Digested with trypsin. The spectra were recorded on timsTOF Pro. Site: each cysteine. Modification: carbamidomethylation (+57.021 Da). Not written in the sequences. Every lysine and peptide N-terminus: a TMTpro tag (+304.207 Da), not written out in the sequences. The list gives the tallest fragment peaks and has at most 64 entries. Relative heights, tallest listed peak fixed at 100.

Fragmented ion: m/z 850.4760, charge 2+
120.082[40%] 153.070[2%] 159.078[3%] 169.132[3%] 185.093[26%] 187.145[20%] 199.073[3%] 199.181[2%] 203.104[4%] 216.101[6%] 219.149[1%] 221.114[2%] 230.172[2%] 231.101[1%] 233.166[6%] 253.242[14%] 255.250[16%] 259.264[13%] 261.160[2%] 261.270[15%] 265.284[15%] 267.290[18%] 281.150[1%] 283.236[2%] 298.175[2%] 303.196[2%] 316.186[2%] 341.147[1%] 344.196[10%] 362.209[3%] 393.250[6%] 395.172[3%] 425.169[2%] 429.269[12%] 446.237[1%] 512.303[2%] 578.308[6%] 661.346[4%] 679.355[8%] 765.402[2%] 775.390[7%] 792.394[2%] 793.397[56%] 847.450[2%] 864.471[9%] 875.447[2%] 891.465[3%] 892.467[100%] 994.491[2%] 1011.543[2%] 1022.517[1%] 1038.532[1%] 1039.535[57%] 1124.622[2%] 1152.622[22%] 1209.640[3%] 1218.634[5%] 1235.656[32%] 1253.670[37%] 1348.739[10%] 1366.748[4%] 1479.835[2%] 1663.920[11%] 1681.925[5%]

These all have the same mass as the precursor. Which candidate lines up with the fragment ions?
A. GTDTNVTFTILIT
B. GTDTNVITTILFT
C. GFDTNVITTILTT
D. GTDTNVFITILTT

Final answer: D, GTDTNVFITILTT. Per candidate, the matched b and y ions number 4 for A, 4 for B, 5 for C and 10 for D.

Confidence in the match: high
Peaks accounted for: 120.082 -> immonium F, 203.104 -> y2-H2O, 221.114 -> y2, 233.166 -> int(FI-CO), 261.160 -> int(FI), 316.186 -> y3-H2O, 344.196 -> int(FIT-H2O), 362.209 -> int(FIT), 429.269 -> y4-H2O, 578.308 -> b3, 661.346 -> b4-H2O, 679.355 -> b4, 765.402 -> a5, 775.390 -> b5-H2O, 793.397 -> b5, 864.471 -> a6, 875.447 -> b6-NH3, 892.467 -> b6, 1011.543 -> a7, 1022.517 -> b7-NH3, 1039.535 -> b7, 1124.622 -> a8, 1152.622 -> b8, 1235.656 -> b9-H2O, 1253.670 -> b9, 1348.739 -> b10-H2O, 1366.748 -> b10, 1479.835 -> b11